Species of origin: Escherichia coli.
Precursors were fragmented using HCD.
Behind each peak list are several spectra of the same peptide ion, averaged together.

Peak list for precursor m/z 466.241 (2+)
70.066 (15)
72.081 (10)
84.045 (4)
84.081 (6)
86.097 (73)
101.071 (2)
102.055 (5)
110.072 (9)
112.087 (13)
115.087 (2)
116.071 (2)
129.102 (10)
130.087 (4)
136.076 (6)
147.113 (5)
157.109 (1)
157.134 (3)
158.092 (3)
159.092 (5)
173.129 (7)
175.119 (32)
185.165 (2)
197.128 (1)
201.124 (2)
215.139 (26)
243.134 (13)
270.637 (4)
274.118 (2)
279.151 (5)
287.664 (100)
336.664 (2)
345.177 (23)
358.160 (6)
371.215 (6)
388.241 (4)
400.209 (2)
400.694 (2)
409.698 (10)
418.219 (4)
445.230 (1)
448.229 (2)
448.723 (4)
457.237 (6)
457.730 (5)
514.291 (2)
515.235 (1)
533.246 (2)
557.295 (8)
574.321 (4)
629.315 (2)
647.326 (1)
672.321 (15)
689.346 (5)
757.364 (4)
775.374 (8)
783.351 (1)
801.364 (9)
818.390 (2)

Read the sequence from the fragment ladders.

Precursor neutral mass is 930.467 Da (m/z 466.241, charge state 2+).

y ions: C-terminus first, starting mass water plus a proton (19.018):
y1 175.119: +156.101 = R
y3 388.241: +213.122 = a gap, perhaps G + R, or N + V
y4 574.321: +186.080 = W
y5 689.346: +115.025 = D
y6 818.390: +129.044 = E
From: last y ion; to: whole peptide (MH+); difference: 113.08 = L/I

b ladder (N-terminus first), start = proton (1.007):
b2 243.134: +242.127 = a gap, perhaps E + L/I, or K + N
b3 358.160: +115.026 = D
b(n) 757.364: +399.204 = residues not identified by this step
Subtracting water and the last b ion from MH+: 156.10 = R

Putting the steps together: LEDW[gap 213.122]R. This is not a full sequence. Mass does not tell L from I, so L stands for either.

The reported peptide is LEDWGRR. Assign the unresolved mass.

213.122: GR, 213.123 by calculation
Total: 930.467 Da calculated, 930.467 Da from the precursor.

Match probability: 99%
Peaks accounted for: 287.664 is y4(2+); 86.097 is immonium L/I; 175.119 is y1; 215.139 is a2; 345.177 is y5(2+); 672.321 is y5-17; 243.134 is b2; 112.087 is immonium R-17; 409.698 is y6(2+); 801.364 is y6-17; 557.295 is y4-17; 371.215 is y3-17; 358.160 is b3; 457.237 is parent-18(2+); 279.151 is y4-17(2+); 457.730 is parent-17(2+); 689.346 is y5; 102.055 is immonium E; 159.092 is immonium W; 574.321 is y4; 388.241 is y3; 757.364 is b6; 84.045 is immonium E-18; 158.092 is y1-17; 818.390 is y6; 336.664 is y5-17(2+); 400.694 is y6-18(2+); 400.209 is int WGR; 157.109 is y1-18; 515.235 is int DWGR